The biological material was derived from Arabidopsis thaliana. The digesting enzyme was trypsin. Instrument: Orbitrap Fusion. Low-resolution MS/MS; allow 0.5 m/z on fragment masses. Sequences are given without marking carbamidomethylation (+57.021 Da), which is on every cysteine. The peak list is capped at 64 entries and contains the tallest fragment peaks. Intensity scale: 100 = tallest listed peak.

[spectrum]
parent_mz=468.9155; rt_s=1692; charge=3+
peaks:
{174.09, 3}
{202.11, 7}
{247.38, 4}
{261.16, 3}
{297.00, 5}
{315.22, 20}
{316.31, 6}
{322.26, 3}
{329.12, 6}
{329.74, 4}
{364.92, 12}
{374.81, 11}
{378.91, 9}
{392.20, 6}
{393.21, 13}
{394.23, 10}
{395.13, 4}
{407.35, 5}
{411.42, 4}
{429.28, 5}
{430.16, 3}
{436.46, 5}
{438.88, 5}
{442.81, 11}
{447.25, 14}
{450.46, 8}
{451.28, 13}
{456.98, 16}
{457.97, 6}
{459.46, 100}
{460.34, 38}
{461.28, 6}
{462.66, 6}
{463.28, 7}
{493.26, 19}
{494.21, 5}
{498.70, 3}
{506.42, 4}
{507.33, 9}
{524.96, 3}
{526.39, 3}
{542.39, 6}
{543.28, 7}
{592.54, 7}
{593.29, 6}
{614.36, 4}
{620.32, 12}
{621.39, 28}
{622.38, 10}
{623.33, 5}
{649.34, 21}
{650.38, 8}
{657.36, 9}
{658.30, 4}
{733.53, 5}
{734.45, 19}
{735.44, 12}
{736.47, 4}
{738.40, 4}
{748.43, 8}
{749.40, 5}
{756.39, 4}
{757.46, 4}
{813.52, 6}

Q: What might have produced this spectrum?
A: YGTHVVVGVTMGGK (near certain)

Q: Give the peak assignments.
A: 261.16 [y(3)], 322.26 [b(3)], 374.81 [y(8)++], 378.91 [b(7)++], 392.20 [y(4)], 407.35 [b(8)++], 456.98 [b(9)++], 493.26 [y(5)], 494.21 [y(5) iso1], 507.33 [b(10)++], 542.39 [y(11)++], 621.39 [y(13)++], 649.34 [y(7)], 650.38 [y(7) iso1], 657.36 [b(6)], 658.30 [b(6) iso1], 738.40 [b(7)-H2O], 748.43 [y(8)], 749.40 [y(8) iso1], 756.39 [b(7)], 813.52 [b(8)]

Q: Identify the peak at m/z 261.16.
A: m/z 261.16 is y(3): the last 3 residues (GGK), charge 1+.

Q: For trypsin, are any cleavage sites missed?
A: Missed sites: 0.

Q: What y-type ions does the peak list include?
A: y3, y4, y5, y7, y8, y11 and y13.